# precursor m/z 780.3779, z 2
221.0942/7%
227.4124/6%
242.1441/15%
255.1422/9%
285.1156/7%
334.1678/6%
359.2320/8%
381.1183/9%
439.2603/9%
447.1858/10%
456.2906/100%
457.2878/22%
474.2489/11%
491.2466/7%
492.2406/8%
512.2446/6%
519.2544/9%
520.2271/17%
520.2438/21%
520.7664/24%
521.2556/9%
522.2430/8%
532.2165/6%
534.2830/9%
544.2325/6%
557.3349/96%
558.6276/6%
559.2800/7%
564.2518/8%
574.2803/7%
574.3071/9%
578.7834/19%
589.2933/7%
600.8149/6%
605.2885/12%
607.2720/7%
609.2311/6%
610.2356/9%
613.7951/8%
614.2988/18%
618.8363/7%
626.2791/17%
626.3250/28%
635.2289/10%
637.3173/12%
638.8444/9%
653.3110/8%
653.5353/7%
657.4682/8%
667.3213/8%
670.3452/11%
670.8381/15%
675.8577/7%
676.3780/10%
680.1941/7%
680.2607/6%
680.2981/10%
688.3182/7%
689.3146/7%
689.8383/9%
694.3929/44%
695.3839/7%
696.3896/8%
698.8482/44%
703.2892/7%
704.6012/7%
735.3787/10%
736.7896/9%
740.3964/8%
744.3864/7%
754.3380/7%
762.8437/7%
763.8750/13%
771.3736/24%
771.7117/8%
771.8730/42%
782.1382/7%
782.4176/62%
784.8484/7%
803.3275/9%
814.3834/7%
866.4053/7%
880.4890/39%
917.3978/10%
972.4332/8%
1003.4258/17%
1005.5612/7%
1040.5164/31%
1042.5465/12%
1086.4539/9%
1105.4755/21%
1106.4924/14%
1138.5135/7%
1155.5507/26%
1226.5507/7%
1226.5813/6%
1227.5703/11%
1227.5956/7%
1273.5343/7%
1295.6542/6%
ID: YGIADC[Carbamidomethyl]VSHTPALR, 99%
Elemental formula: C67H106N20O21S | Error: -9.6 ppm | Cleavages seen: 10 of 13 | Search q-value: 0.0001 | Precursor neutral mass: 1558.741 Da | Specificity: one end was not made by the enzyme
Fragment annotation:
221.0942 → b2
334.1678 → b3
359.2320 → y3
439.2603 → y4-NH3
456.2906 → y4
492.2406 → a5
512.2446 → y9-NH3²⁺
520.2438 → b5
520.7664 → y9²⁺
557.3349 → y5
605.2885 → y11-NH3²⁺
613.7951 → y11²⁺
670.3452 → y12²⁺
676.3780 → y6-H2O
680.2607 → b6
689.8383 → y13-H2O²⁺
694.3929 → y6
698.8482 → y13²⁺
771.3736 → prec-H2O²⁺
771.8730 → prec-NH3²⁺
880.4890 → y8
1003.4258 → b9
1040.5164 → y9
1086.4539 → b10-H2O
1138.5135 → y10-NH3
1155.5507 → y10
1226.5813 → y11

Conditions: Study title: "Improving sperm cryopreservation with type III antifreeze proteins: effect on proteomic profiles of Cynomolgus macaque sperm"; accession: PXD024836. Sample conditions: organism: Macaca fascicularis; material: sperm. The peptides come from proteins digested with trypsin. Run on timsTOF Pro.